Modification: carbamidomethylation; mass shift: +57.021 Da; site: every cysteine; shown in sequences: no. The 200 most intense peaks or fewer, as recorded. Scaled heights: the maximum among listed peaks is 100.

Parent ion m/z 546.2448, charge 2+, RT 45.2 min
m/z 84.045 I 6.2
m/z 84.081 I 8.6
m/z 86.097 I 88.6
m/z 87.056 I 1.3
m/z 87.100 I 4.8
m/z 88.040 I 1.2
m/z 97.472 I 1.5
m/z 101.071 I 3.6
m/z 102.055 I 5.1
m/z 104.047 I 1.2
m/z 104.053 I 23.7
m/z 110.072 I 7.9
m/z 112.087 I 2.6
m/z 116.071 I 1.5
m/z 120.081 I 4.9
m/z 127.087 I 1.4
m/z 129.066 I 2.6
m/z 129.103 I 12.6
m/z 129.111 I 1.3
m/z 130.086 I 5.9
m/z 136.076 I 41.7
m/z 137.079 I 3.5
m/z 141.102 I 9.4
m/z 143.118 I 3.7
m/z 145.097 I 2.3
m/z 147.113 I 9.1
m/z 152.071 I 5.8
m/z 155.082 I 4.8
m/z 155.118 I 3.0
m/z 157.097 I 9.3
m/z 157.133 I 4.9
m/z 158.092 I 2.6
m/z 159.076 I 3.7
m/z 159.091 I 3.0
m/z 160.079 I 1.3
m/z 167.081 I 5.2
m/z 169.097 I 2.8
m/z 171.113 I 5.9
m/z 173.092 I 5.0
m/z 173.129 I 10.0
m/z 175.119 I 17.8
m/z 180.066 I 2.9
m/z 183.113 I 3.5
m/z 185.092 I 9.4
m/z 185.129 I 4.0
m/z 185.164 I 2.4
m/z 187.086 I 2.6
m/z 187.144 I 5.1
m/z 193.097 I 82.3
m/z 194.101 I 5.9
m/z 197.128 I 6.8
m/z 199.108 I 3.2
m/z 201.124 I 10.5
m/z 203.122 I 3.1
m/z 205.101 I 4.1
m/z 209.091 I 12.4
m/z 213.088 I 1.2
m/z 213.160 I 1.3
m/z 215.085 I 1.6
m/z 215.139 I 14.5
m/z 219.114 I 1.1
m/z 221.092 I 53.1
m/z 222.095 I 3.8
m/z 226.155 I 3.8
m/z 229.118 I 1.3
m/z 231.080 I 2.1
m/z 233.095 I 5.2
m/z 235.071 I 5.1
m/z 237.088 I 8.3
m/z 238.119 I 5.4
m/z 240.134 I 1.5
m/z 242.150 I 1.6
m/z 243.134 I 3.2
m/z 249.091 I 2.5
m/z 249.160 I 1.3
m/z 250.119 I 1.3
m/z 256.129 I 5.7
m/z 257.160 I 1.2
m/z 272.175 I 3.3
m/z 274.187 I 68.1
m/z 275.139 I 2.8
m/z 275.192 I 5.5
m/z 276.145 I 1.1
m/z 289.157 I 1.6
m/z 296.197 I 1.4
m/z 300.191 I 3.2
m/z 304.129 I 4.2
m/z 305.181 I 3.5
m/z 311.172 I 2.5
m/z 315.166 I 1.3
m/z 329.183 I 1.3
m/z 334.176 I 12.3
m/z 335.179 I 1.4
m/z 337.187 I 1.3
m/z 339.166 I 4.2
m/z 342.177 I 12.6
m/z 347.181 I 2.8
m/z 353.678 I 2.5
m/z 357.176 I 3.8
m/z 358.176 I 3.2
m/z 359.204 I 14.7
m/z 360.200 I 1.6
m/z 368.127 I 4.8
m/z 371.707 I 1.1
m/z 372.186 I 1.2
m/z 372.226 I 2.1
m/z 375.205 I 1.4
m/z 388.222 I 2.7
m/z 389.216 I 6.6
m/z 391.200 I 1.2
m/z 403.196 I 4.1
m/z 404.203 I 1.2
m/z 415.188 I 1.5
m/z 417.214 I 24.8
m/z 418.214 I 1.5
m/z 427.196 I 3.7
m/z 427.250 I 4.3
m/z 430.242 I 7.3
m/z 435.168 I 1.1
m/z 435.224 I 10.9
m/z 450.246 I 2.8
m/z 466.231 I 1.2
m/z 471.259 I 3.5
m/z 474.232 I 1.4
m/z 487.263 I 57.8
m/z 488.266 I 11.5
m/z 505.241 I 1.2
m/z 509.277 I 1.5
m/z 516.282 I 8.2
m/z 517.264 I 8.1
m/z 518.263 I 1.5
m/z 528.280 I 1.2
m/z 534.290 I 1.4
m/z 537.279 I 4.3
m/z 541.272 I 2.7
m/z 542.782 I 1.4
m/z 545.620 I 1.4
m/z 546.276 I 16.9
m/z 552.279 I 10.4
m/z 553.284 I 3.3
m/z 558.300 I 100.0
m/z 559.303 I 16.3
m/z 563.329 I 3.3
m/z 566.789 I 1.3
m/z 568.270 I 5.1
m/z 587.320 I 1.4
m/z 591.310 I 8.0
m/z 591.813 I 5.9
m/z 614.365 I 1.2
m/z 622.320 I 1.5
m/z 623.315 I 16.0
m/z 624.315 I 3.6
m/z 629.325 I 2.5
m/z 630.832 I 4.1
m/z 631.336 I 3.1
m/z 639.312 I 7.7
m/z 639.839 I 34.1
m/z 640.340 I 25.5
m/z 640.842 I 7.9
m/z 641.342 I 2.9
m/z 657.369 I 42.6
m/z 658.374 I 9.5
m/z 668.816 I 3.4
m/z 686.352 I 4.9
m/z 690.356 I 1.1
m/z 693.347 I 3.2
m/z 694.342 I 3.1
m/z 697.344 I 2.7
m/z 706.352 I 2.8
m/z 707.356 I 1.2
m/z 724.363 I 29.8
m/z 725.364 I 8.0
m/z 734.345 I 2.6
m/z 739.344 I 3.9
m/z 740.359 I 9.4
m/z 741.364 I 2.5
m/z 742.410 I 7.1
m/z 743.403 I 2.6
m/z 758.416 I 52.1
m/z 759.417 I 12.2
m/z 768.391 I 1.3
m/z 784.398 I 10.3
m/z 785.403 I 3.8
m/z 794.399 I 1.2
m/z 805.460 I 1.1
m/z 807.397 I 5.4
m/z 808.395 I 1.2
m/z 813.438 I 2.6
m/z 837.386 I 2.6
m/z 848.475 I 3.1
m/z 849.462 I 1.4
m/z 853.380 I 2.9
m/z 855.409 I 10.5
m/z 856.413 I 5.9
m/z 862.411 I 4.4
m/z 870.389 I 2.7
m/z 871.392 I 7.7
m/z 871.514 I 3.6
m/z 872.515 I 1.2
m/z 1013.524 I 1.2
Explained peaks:
175.119  y1 +R
274.187  y2 +V
389.216  y3 +D
552.279  y4 +Y
623.315  y5 +A
724.363  y6 +T
871.392  y7 +M[Oxidation]
221.092  b2 +GY
368.127  b3 +M[Oxidation]
158.092  y1-NH3
257.160  y2-NH3
372.186  y3-NH3
706.352  y6-H2O
353.678  y6-H2O^2+
807.397  y7-CH4SO
853.380  y7-H2O
427.196  y7-H2O^2+
304.129  b3-CH4SO
193.097  a2
88.040  imm(D)
104.053  imm(M)
112.087  imm(R-NH3)
136.076  imm(Y)
137.079  imm(Y) 13C
194.101  a2 13C
222.095  b2 13C
275.192  y2 13C
553.284  y4 13C
624.315  y5 13C
707.356  y6-H2O 13C
725.364  y6 13C
808.395  y7-CH4SO 13C
Interpretation: GYM[Oxidation]TAYDVR
How sure: 99%
Other contenders: none in contention
Share of listed intensity explained: 28%
Bond coverage: 7 of 8
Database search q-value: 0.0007
Residues whose order the peaks leave open: G1-Y2

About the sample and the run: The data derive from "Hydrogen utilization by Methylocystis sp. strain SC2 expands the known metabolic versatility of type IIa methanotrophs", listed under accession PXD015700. Origin (species): Methylocystis hydrogenophila. Digestion of the proteins employed trypsin. Spectra from Q Exactive.